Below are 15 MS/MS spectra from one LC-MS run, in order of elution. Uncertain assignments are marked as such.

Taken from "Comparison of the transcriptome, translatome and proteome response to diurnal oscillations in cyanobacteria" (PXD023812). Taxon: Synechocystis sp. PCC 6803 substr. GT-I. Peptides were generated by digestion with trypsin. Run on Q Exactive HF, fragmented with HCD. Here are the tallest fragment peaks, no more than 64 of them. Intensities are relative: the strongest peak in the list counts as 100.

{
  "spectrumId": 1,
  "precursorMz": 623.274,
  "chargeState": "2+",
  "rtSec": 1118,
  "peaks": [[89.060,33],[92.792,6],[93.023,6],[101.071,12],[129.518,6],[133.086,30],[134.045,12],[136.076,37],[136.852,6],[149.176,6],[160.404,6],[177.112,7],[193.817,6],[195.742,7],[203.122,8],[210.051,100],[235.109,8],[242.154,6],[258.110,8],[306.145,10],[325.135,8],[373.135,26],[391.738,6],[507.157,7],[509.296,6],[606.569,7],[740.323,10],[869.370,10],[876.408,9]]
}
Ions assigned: 740.323 (y_6), 869.370 (y_7), 306.145 (b_3), 876.408 (y_8-CH4SO), 136.076 (imm Y)
Leading candidate: AAYAESTETM[+15.9949]R
P(correct): 0.90
Modified residues: oxidation on M10 | Matched intensity: 18%

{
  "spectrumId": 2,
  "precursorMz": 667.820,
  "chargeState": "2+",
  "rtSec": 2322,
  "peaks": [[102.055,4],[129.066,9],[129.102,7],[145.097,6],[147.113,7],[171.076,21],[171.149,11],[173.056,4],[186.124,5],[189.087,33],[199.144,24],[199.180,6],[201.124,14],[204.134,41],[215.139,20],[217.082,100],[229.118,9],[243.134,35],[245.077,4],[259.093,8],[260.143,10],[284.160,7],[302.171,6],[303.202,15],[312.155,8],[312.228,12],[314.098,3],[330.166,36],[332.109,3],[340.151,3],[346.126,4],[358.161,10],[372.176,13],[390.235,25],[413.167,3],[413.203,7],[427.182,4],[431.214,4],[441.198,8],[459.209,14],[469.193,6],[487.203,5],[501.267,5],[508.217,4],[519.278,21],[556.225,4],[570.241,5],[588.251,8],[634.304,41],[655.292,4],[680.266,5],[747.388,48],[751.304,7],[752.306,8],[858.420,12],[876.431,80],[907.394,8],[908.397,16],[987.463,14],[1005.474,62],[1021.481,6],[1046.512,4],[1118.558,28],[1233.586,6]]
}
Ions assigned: 147.113 (y_1), 204.134 (y_2), 303.202 (y_3), 390.235 (y_4), 519.278 (y_5), 634.304 (y_6), 747.388 (y_7), 876.431 (y_8), 1005.474 (y_9), 1118.558 (y_10), 1233.586 (y_11), 217.082 (b_2), 330.166 (b_3), 459.209 (b_4), 588.251 (b_5), 129.102 (y_1-H2O), 186.124 (y_2-H2O), 501.267 (y_5-H2O), 858.420 (y_8-H2O), 987.463 (y_9-H2O), 312.155 (b_3-H2O), 441.198 (b_4-H2O), 570.241 (b_5-H2O), 189.087 (a_2), 302.171 (a_3), 431.214 (a_4), 201.124 (int(DL-CO)), 215.139 (int(LE-CO)), 229.118 (int(DL)), 243.134 (int(LE)), 245.077 (int(DE)), 259.093 (int(EE)), 314.098 (int(DES-H2O)), 332.109 (int(DES)), 340.151 (int(DLE-H2O)), 358.161 (int(DLE)), 372.176 (int(LEE)), 487.203 (int(DLEE)), 102.055 (imm E)
Leading candidate: TDLEELDESVGK
P(correct): 0.99
Modified residues: none | Matched intensity: 79%
Probably co-isolated: VVLIGVAGDSGC[+57.0215]GK (2+), giving 199.144 (b_2), 312.228 (b_3), 508.217 (y_5), 680.266 (y_7), 751.304 (y_8), 907.394 (y_10)

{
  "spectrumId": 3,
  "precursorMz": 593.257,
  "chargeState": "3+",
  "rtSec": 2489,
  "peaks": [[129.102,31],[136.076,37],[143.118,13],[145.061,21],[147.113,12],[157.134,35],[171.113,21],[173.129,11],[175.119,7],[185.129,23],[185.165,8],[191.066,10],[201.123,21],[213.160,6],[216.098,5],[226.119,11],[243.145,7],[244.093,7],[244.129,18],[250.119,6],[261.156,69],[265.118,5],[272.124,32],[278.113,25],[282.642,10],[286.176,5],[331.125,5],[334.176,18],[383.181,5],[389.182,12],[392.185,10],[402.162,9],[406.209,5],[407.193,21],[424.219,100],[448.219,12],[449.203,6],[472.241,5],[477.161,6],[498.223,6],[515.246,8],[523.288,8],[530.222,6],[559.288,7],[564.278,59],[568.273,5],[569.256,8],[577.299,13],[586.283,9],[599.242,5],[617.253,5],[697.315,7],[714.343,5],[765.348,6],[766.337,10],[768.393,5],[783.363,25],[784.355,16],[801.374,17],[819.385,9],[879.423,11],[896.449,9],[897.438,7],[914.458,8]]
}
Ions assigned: 175.119 (y_1), 564.278 (y_4), 282.642 (y_4 2+), 879.423 (y_7), 477.161 (b_4-H2O), 265.118 (a_2), 136.076 (imm Y)
Leading candidate: EYSDAFGEDTVPYER
P(correct): 0.60

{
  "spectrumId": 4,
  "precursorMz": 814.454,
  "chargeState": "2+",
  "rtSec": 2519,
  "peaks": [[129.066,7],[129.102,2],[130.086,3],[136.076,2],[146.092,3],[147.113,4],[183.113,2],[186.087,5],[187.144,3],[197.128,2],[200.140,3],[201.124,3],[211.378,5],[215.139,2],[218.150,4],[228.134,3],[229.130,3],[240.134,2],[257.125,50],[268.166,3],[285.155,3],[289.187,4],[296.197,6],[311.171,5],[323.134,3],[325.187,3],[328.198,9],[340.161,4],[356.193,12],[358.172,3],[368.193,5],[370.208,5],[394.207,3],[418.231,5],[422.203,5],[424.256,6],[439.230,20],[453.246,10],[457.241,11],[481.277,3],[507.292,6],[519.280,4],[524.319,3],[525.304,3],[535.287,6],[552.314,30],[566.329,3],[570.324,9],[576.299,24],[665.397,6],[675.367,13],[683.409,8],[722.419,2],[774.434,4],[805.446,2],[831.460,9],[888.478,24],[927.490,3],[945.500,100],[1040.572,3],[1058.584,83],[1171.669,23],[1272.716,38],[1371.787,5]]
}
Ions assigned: 147.113 (y_1), 218.150 (y_2), 289.187 (y_3), 418.231 (y_4), 519.280 (y_5), 576.299 (y_6), 675.367 (y_7), 774.434 (y_8), 831.460 (y_9), 888.478 (y_10), 945.500 (y_11), 1058.584 (y_12), 1171.669 (y_13), 1272.716 (y_14), 1371.787 (y_15), 129.066 (b_2), 257.125 (b_3), 356.193 (b_4), 457.241 (b_5), 570.324 (b_6), 683.409 (b_7), 129.102 (y_1-H2O), 130.086 (y_1-NH3), 200.140 (y_2-H2O), 201.124 (y_2-NH3), 927.490 (y_11-H2O), 1040.572 (y_12-H2O), 439.230 (b_5-H2O), 552.314 (b_6-H2O), 665.397 (b_7-H2O), 722.419 (b_8-H2O), 229.130 (a_3), 328.198 (a_4), 805.446 (precursor-H2O 2+), 186.087 (int(GQ)), 187.144 (int(TI-CO)), 197.128 (int(TI-H2O)), 215.139 (int(TI)), 228.134 (int(QV)), 285.155 (int(GQV))
Leading candidate: AGQVTILGGGVVGTEAAK
P(correct): 0.99
Modified residues: none | Matched intensity: 84%

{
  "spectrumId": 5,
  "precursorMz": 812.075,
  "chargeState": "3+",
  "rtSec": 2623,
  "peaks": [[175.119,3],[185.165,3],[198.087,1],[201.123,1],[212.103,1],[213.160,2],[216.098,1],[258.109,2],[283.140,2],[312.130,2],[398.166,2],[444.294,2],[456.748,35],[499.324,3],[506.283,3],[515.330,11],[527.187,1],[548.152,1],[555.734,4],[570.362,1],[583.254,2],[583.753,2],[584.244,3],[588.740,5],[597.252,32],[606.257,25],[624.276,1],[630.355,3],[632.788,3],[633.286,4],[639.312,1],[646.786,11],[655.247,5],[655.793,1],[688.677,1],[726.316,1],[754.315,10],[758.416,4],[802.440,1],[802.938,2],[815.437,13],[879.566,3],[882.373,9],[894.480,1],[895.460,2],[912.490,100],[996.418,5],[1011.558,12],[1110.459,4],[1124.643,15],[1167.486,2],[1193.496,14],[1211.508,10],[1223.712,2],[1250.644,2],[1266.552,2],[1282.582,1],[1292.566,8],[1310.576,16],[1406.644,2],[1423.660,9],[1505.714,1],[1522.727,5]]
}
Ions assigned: 175.119 (y_1), 444.294 (y_4), 515.330 (y_5), 630.355 (y_6), 758.416 (y_8), 815.437 (y_9), 912.490 (y_10), 456.748 (y_10 2+), 1011.558 (y_11), 506.283 (y_11 2+), 1124.643 (y_12), 1223.712 (y_13), 527.187 (b_4), 655.247 (b_5), 754.315 (b_6), 882.373 (b_7), 996.418 (b_8), 1110.459 (b_9), 555.734 (b_9 2+), 1211.508 (b_10), 606.257 (b_10 2+), 1310.576 (b_11), 655.793 (b_11 2+), 1423.660 (b_12), 1522.727 (b_13), 894.480 (y_10-H2O), 895.460 (y_10-NH3), 1193.496 (b_10-H2O), 597.252 (b_10-H2O 2+), 1292.566 (b_11-H2O), 646.786 (b_11-H2O 2+), 1406.644 (b_12-NH3), 1505.714 (b_13-NH3), 726.316 (a_6), 1282.582 (a_11), 185.165 (int(VI-CO)), 198.087 (int(NT-H2O)), 201.123 (int(TV)), 212.103 (int(PGG)), 213.160 (int(VI)), 216.098 (int(NT)), 258.109 (int(ADA)), 283.140 (int(PGGA)), 398.166 (int(PGGAD))
Leading candidate: [-17.0265]-QYDHQVQNNTVIVPGGADAAVVR
P(correct): 0.99
Modified residues: cyclisation to pyroglutamate on the N-terminus | Matched intensity: 91%

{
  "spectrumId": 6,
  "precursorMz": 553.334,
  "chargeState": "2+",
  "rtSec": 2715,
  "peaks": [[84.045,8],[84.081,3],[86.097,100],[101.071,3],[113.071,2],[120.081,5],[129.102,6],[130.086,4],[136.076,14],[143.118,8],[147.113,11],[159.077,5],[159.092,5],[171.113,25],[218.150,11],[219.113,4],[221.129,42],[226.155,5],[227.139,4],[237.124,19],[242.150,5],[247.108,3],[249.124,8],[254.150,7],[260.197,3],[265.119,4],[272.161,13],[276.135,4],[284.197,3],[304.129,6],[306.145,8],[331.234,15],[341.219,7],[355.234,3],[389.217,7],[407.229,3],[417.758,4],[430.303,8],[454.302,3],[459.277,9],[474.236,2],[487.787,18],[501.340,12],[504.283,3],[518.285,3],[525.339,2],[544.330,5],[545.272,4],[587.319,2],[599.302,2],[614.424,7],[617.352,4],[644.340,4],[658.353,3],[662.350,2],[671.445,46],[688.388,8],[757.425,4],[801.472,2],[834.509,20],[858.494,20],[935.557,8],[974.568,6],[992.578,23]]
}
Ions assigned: 147.113 (y_1), 218.150 (y_2), 331.234 (y_3), 430.303 (y_4), 501.340 (y_5), 614.424 (y_6), 671.445 (y_7), 834.509 (y_8), 417.758 (y_8 2+), 935.557 (y_9), 992.578 (y_10), 171.113 (b_2), 272.161 (b_3), 129.102 (y_1-H2O), 130.086 (y_1-NH3), 459.277 (y_9-H2O 2+), 974.568 (y_10-H2O), 487.787 (y_10-H2O 2+), 254.150 (b_3-H2O), 474.236 (b_5-H2O), 587.319 (b_6-H2O), 658.353 (b_7-H2O), 757.425 (b_8-H2O), 143.118 (a_2), 544.330 (precursor-H2O 2+), 159.077 (int(GT)), 237.124 (int(TY-CO)), 242.150 (int(GLA)), 247.108 (int(TY-H2O)), 265.119 (int(TY)), 284.197 (int(LAV)), 341.219 (int(GLAV)), 355.234 (int(AVLA)), 84.081 (imm K-NH3), 86.097 (imm L/I), 136.076 (imm Y)
Leading candidate: IGTYGLAVLAK
P(correct): 0.99
Modified residues: none | Matched intensity: 72%

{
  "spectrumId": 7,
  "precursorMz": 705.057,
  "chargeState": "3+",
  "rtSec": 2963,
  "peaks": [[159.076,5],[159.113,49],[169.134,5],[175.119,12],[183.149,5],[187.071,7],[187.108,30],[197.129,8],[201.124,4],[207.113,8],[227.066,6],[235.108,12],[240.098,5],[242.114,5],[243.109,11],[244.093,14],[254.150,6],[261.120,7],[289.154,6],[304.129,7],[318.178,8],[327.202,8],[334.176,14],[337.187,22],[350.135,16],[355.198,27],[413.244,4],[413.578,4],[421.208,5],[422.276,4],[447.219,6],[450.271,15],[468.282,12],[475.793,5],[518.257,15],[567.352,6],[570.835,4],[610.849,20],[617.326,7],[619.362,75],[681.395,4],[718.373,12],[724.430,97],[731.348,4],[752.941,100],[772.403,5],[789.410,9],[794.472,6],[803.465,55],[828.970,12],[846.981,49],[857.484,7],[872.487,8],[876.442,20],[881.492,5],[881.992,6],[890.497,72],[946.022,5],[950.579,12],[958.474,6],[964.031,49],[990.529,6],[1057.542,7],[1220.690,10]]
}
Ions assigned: 175.119 (y_1), 570.835 (y_10 2+), 619.362 (y_11 2+), 724.430 (y_13 2+), 752.941 (y_14 2+), 803.465 (y_15 2+), 846.981 (y_16 2+), 890.497 (y_17 2+), 964.031 (y_18 2+), 187.108 (b_2), 334.176 (b_3), 421.208 (b_4), 876.442 (b_9), 1220.690 (y_11-NH3), 610.849 (y_11-NH3 2+), 881.492 (y_17-H2O 2+), 881.992 (y_17-NH3 2+), 159.113 (a_2), 159.076 (int(TG)), 207.113 (int(FS-CO)), 235.108 (int(FS))
Leading candidate: SVFSSTGPIPPGFRPINIAR
P(correct): 0.90
Modified residues: none | Matched intensity: 66%
Probably co-isolated: GEYLSGSQLDALSATVAEGNK (3+), giving 187.071 (b_2), 318.178 (y_3), 350.135 (b_3), 447.219 (y_4), 518.257 (y_5), 617.326 (y_6), 718.373 (y_7), 789.410 (y_8)

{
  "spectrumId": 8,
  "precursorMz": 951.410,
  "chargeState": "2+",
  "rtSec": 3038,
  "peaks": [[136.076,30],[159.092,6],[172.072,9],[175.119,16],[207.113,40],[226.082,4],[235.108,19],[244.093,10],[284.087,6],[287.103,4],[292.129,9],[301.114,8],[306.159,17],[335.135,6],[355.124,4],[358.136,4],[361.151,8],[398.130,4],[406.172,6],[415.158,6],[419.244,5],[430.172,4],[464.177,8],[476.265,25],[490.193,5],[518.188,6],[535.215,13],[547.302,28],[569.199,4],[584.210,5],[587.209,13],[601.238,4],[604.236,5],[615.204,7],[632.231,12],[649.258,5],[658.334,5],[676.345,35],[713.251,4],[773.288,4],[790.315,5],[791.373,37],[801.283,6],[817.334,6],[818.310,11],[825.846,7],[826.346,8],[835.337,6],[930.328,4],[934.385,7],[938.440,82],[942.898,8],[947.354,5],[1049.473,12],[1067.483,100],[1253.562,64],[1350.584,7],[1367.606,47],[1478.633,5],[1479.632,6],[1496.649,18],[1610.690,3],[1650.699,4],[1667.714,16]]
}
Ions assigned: 175.119 (y_1), 306.159 (y_2), 419.244 (y_3), 476.265 (y_4), 547.302 (y_5), 676.345 (y_6), 791.373 (y_7), 938.440 (y_8), 1067.483 (y_9), 1253.562 (y_10), 1367.606 (y_11), 1496.649 (y_12), 1610.690 (y_13), 1667.714 (y_14), 235.108 (b_2), 292.129 (b_3), 406.172 (b_4), 535.215 (b_5), 649.258 (b_6), 835.337 (b_7), 658.334 (y_6-H2O), 1049.473 (y_9-H2O), 1350.584 (y_11-NH3), 1478.633 (y_12-H2O), 1479.632 (y_12-NH3), 1650.699 (y_14-NH3), 825.846 (y_14-NH3 2+), 518.188 (b_5-NH3), 632.231 (b_6-NH3), 817.334 (b_7-H2O), 818.310 (b_7-NH3), 947.354 (b_8-NH3), 207.113 (a_2), 942.898 (precursor-NH3 2+), 172.072 (int(GN)), 226.082 (int(NE-H2O)), 244.093 (int(NE)), 301.114 (int(GNE)), 335.135 (int(YGN)), 358.136 (int(NEN)), 415.158 (int(GNEN)), 430.172 (int(ENW)), 464.177 (int(YGNE)), 136.076 (imm Y), 159.092 (imm W), 826.346 (y_14-NH3 2+ isotope)
Leading candidate: AYGNENWEFDEAGLMR
P(correct): 0.99
Modified residues: none | Matched intensity: 89%

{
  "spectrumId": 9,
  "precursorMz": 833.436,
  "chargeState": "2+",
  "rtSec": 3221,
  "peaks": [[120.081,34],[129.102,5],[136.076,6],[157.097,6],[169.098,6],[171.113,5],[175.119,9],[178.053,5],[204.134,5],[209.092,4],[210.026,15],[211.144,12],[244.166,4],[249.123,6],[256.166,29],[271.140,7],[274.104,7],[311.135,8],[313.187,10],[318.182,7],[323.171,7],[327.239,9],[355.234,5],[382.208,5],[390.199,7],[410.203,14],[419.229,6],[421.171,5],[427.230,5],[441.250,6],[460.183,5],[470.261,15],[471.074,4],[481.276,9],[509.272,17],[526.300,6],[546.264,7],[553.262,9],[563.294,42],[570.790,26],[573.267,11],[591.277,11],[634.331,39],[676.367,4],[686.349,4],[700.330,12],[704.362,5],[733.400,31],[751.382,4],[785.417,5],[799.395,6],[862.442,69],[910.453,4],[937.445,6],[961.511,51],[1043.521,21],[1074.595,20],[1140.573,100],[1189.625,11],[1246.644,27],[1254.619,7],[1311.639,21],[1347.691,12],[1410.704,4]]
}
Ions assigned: 204.134 (y_2), 390.199 (y_4), 553.262 (y_5), 700.330 (y_6), 799.395 (y_7), 1043.521 (y_9), 1140.573 (y_10), 570.790 (y_10 2+), 1254.619 (y_11), 1311.639 (y_12), 1410.704 (y_13), 157.097 (b_2), 256.166 (b_3), 355.234 (b_4), 526.300 (b_6), 509.272 (b_6-NH3), 129.102 (a_2), 327.239 (a_4), 271.140 (int(VGN)), 313.187 (int(GVVG)), 441.250 (int(PPFV)), 751.382 (int(PPFVFY)), 120.081 (imm F), 136.076 (imm Y)
Leading candidate: VGVVGNPPFVFYGEGK
P(correct): 0.99
Modified residues: none | Matched intensity: 41%
Probably co-isolated: LGFTGDLVEVAPGYAR (2+), giving 171.113 (b_2), 175.119 (y_1), 318.182 (b_3), 419.229 (b_4), 563.294 (y_5), 591.277 (b_6), 634.331 (y_6), 704.362 (b_7), 733.400 (y_7), 862.442 (y_8), 961.511 (y_9), 1074.595 (y_10), 1189.625 (y_11), 1246.644 (y_12), 1347.691 (y_13)

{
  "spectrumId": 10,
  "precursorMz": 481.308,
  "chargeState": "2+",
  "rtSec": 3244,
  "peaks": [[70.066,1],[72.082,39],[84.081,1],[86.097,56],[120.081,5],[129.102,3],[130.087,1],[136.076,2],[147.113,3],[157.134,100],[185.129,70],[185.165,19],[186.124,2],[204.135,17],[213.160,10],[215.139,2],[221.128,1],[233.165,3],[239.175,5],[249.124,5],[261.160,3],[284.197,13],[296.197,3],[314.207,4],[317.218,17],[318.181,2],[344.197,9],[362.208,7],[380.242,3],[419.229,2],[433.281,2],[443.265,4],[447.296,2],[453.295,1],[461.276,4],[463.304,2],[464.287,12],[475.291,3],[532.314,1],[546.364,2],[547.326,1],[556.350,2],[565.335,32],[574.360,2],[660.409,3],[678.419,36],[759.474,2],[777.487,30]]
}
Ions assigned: 147.113 (y_1), 204.135 (y_2), 317.218 (y_3), 464.287 (y_4), 565.335 (y_5), 678.419 (y_6), 777.487 (y_7), 185.129 (b_2), 284.197 (b_3), 129.102 (y_1-H2O), 130.087 (y_1-NH3), 186.124 (y_2-H2O), 547.326 (y_5-H2O), 660.409 (y_6-H2O), 759.474 (y_7-H2O), 380.242 (y_7-H2O 2+), 157.134 (a_2), 185.165 (int(LV-CO)), 213.160 (int(LV)), 215.139 (int(LT)), 221.128 (int(TF-CO)), 233.165 (int(FL-CO)), 249.124 (int(TF)), 261.160 (int(FL)), 296.197 (int(VLT-H2O)), 314.207 (int(VLT)), 318.181 (int(FLG)), 344.197 (int(LTF-H2O)), 362.208 (int(LTF)), 419.229 (int(TFLG)), 461.276 (int(VLTF)), 475.291 (int(LTFL)), 72.082 (imm V), 84.081 (imm K-NH3), 86.097 (imm L/I), 120.081 (imm F)
Leading candidate: ALVLTFLGK
P(correct): 0.99
Modified residues: none | Matched intensity: 95%

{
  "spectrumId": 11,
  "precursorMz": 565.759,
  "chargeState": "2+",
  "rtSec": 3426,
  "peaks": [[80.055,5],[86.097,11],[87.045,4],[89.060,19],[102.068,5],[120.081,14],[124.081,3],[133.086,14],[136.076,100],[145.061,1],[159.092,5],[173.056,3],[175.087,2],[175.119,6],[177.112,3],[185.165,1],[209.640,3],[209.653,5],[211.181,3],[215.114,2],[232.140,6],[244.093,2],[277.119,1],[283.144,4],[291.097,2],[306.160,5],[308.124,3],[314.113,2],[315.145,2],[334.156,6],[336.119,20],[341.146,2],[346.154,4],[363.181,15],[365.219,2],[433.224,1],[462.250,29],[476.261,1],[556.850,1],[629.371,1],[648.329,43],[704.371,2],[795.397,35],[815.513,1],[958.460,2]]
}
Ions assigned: 175.119 (y_1), 232.140 (y_2), 363.181 (y_3), 462.250 (y_4), 648.329 (y_5), 795.397 (y_6), 958.460 (y_7), 173.056 (b_2), 336.119 (b_3), 215.114 (y_2-NH3), 346.154 (y_3-NH3), 145.061 (a_2), 308.124 (a_3), 306.160 (int(FW-CO)), 334.156 (int(FW)), 433.224 (int(FWV)), 120.081 (imm F), 136.076 (imm Y), 159.092 (imm W)
Leading candidate: DGYFWVMGR
P(correct): 0.99
Modified residues: none | Matched intensity: 74%

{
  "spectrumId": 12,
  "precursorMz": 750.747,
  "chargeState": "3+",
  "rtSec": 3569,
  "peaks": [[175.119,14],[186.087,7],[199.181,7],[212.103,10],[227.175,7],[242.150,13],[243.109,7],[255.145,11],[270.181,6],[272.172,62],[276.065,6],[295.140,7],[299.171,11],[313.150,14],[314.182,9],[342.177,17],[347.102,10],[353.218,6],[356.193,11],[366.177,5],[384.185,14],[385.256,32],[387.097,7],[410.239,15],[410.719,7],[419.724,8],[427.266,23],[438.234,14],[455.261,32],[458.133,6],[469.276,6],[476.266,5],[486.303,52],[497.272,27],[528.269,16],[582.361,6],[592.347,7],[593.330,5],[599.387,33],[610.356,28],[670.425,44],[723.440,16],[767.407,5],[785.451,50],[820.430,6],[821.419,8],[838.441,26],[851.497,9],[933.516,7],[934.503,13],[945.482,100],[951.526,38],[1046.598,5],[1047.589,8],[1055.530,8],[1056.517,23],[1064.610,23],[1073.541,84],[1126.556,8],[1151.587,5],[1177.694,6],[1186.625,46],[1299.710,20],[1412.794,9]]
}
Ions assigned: 175.119 (y_1), 272.172 (y_2), 385.256 (y_3), 486.303 (y_4), 599.387 (y_5), 670.425 (y_6), 785.451 (y_7), 945.482 (y_8), 1073.541 (y_9), 1186.625 (y_10), 1299.710 (y_11), 1412.794 (y_12), 299.171 (b_3), 356.193 (b_4), 455.261 (b_5), 767.407 (b_8), 838.441 (b_9), 951.526 (b_10), 1064.610 (b_11), 1177.694 (b_12), 255.145 (y_2-NH3), 469.276 (y_4-NH3), 582.361 (y_5-NH3), 1055.530 (y_9-H2O), 1056.517 (y_9-NH3), 528.269 (y_9-H2O 2+), 438.234 (b_5-NH3), 820.430 (b_9-H2O), 821.419 (b_9-NH3), 933.516 (b_10-H2O), 934.503 (b_10-NH3), 1046.598 (b_11-H2O), 1047.589 (b_11-NH3), 427.266 (a_5), 186.087 (int(GQ)), 199.181 (int(LL-CO)), 212.103 (int(PN)), 227.175 (int(LL)), 242.150 (int(LQ)), 243.109 (int(GQG)), 276.065 (int(C[+57.0215]D)), 295.140 (int(PNT-H2O)), 313.150 (int(PNT)), 342.177 (int(GQGV)), 347.102 (int(C[+57.0215]DA)), 384.185 (int(PNTA)), 497.272 (int(PNTAL)), 610.356 (int(PNTALL))
Leading candidate: IGQGVPNTALLLQC[+57.0215]DALTLPR
P(correct): 0.99
Modified residues: carbamidomethylation on C14 | Matched intensity: 89%

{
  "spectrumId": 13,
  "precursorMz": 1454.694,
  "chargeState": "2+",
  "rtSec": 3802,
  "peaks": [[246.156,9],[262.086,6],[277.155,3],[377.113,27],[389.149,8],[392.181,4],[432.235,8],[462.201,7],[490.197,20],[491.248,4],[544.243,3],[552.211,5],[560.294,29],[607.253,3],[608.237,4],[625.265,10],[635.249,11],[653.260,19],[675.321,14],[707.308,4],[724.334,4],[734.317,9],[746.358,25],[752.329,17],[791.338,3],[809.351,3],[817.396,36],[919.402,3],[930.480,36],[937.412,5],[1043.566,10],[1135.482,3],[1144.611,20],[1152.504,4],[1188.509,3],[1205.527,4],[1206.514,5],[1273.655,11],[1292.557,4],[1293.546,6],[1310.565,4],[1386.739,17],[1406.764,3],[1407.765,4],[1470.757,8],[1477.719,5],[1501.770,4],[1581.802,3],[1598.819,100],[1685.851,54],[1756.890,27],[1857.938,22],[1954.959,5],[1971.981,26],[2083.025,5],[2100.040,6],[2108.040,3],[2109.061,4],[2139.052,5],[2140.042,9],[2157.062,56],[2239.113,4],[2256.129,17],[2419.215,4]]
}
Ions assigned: 246.156 (y_2), 432.235 (y_3), 560.294 (y_4), 675.321 (y_5), 746.358 (y_6), 817.396 (y_7), 930.480 (y_8), 1043.566 (y_9), 1144.611 (y_10), 1273.655 (y_11), 1386.739 (y_12), 1501.770 (y_13), 1598.819 (y_14), 1685.851 (y_15), 1756.890 (y_16), 1857.938 (y_17), 1971.981 (y_18), 2100.040 (y_19), 2157.062 (y_20), 2256.129 (y_21), 262.086 (b_2), 377.113 (b_3), 490.197 (b_4), 653.260 (b_5), 752.329 (b_6), 809.351 (b_7), 937.412 (b_8), 1152.504 (b_10), 1310.565 (b_12), 1581.802 (y_14-NH3), 1954.959 (y_18-NH3), 2083.025 (y_19-NH3), 2139.052 (y_20-H2O), 2140.042 (y_20-NH3), 2239.113 (y_21-NH3), 635.249 (b_5-H2O), 734.317 (b_6-H2O), 791.338 (b_7-H2O), 919.402 (b_8-H2O), 1135.482 (b_10-NH3), 1205.527 (b_11-H2O), 1206.514 (b_11-NH3), 1292.557 (b_12-H2O), 1293.546 (b_12-NH3), 462.201 (a_4), 625.265 (a_5), 724.334 (a_6), 277.155 (int(LY)), 389.149 (int(C[+57.0215]DL)), 392.181 (int(DLY)), 491.248 (int(DLYV)), 552.211 (int(C[+57.0215]DLY))
Leading candidate: TC[+57.0215]DLYVGQNTASPDLETILAADQWAR
P(correct): 0.99
Modified residues: carbamidomethylation on C2 | Matched intensity: 94%

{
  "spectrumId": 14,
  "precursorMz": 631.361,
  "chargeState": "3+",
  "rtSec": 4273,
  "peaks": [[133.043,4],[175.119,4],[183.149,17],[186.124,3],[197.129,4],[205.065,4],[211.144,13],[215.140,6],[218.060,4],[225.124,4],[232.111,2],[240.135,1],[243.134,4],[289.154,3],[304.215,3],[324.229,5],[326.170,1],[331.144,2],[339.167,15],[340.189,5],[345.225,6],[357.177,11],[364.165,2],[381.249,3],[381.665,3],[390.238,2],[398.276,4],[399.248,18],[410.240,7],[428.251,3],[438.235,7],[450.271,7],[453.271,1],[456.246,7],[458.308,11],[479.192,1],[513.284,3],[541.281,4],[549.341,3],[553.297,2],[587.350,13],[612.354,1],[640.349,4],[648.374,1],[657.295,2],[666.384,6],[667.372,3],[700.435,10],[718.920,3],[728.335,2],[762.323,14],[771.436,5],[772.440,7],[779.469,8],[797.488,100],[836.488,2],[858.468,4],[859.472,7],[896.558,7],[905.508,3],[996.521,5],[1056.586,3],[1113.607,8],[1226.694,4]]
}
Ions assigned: 175.119 (y_1), 345.225 (y_3), 458.308 (y_4), 587.350 (y_5), 700.435 (y_6), 797.488 (y_7), 399.248 (y_7 2+), 896.558 (y_8), 1056.586 (y_9), 1113.607 (y_10), 1226.694 (y_11), 718.920 (y_13 2+), 243.134 (b_2), 357.177 (b_3), 456.246 (b_4), 553.297 (b_5), 666.384 (b_6), 779.469 (b_7), 836.488 (b_8), 996.521 (b_9), 390.238 (y_7-H2O 2+), 225.124 (b_2-H2O), 339.167 (b_3-H2O), 438.235 (b_4-H2O), 648.374 (b_6-H2O), 215.140 (a_2), 428.251 (a_4), 183.149 (int(PL-CO)), 197.129 (int(VP)), 211.144 (int(PL)), 218.060 (int(GC[+57.0215])), 324.229 (int(PLL)), 331.144 (int(LGC[+57.0215])), 340.189 (int(PLE)), 381.249 (int(PLLG)), 453.271 (int(PLEI)), 541.281 (int(PLLGC[+57.0215])), 640.349 (int(PLLGC[+57.0215]V)), 133.043 (imm C(cam))
Leading candidate: ELNVPLLGC[+57.0215]VPLEIGLR
P(correct): 0.99
Modified residues: carbamidomethylation on C9 | Matched intensity: 78%

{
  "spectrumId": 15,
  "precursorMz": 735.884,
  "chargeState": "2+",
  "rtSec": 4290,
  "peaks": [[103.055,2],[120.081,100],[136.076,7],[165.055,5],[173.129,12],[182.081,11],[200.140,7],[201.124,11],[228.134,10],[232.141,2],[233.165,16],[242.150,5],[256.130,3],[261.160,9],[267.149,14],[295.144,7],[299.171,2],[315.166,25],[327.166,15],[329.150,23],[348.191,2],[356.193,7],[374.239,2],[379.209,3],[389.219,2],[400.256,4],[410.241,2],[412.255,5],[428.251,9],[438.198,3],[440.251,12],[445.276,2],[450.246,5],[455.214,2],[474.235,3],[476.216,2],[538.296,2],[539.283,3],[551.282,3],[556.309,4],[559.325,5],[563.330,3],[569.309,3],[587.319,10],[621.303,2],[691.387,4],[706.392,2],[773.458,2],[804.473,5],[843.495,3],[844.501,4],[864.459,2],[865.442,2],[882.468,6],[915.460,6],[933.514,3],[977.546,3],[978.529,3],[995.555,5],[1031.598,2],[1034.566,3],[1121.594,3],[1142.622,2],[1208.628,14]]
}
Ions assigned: 182.081 (y_1), 329.150 (y_2), 476.216 (y_3), 915.460 (y_8), 201.124 (b_2), 315.166 (b_3), 428.251 (b_4), 556.309 (b_5), 882.468 (b_9), 995.555 (b_10), 1142.622 (b_11), 410.241 (b_4-H2O), 538.296 (b_5-H2O), 539.283 (b_5-NH3), 864.459 (b_9-H2O), 865.442 (b_9-NH3), 977.546 (b_10-H2O), 978.529 (b_10-NH3), 173.129 (a_2), 400.256 (a_4), 200.140 (int(IN-CO)), 228.134 (int(IN)), 242.150 (int(LQ)), 256.130 (int(PTG)), 267.149 (int(FF-CO)), 295.144 (int(FF)), 327.166 (int(QPT)), 356.193 (int(NLQ)), 389.219 (int(GAIF)), 440.251 (int(LQPT)), 587.319 (int(PTGAIF)), 120.081 (imm F), 136.076 (imm Y)
Leading candidate: SINLQPTGAIFFY
P(correct): 0.99
Modified residues: none | Matched intensity: 73%
Probably co-isolated: FLSSTELQIAFGR (2+), giving 232.141 (y_2), 261.160 (b_2), 348.191 (b_3), 379.209 (y_3), 450.246 (y_4), 563.330 (y_5), 691.387 (y_6), 804.473 (y_7), 933.514 (y_8), 1034.566 (y_9), 1121.594 (y_10), 1208.628 (y_11)